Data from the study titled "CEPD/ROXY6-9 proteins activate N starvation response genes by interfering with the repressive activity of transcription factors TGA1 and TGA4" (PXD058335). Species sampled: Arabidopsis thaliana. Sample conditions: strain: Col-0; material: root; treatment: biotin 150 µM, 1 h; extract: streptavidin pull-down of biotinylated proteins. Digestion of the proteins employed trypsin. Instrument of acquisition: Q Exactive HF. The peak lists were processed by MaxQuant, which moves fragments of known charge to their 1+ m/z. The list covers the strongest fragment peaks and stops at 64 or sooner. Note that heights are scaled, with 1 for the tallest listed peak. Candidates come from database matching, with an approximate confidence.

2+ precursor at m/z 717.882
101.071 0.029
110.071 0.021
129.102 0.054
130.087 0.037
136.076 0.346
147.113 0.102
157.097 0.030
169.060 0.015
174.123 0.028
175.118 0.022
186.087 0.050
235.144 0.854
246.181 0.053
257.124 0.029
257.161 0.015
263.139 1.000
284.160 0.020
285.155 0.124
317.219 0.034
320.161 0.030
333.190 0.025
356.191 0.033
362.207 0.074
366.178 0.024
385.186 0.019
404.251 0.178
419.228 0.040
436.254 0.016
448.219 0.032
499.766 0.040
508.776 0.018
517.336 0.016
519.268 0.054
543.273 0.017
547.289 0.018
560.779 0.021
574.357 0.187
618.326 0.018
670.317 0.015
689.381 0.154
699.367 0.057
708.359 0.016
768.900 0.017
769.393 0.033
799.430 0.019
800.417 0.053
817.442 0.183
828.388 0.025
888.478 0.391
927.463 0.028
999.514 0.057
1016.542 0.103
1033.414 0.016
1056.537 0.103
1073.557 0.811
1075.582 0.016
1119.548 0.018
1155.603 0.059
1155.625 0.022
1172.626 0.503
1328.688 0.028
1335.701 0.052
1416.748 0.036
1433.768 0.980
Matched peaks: 101.071 [imm Q], 129.102 [y1-H2O], 130.087 [y1-NH3], 136.076 [imm Y], 147.113 [y1], 157.097 [internal-VG], 186.087 [internal-GQ], 235.144 [a2], 246.181 [y2], 257.124 [internal-GQA], 263.139 [b2], 285.155 [internal-VGQ], 317.219 [y3], 320.161 [internal-YVG], 356.191 [internal-VGQA], 362.207 [b3], 385.186 [internal-GQAQ], 404.251 [y4], 419.228 [b4], 448.219 [internal-YVGQ], 499.766 [y10-H2O^2+], 508.776 [y10^2+], 517.336 [y5], 547.289 [b5], 574.357 [y6], 618.326 [b6], 689.381 [y7], 799.430 [y8-H2O], 800.417 [y8-NH3], 817.442 [y8], 888.478 [y9], 999.514 [y10-NH3], 1016.542 [y10], 1056.537 [y11-NH3], 1073.557 [y11], 1155.603 [y12-NH3], 1172.626 [y12], 1335.701 [y13]
Leading candidate: VYVGQAQDGISAVK
Estimated probability: 99%
Other possibilities: none close
PTMs: none | Elemental formula: C63H103N17O21 | Calculated monoisotopic mass: 1433.7514 Da | Share of listed intensity explained: 79% | Bonds covered: 13 of 13 | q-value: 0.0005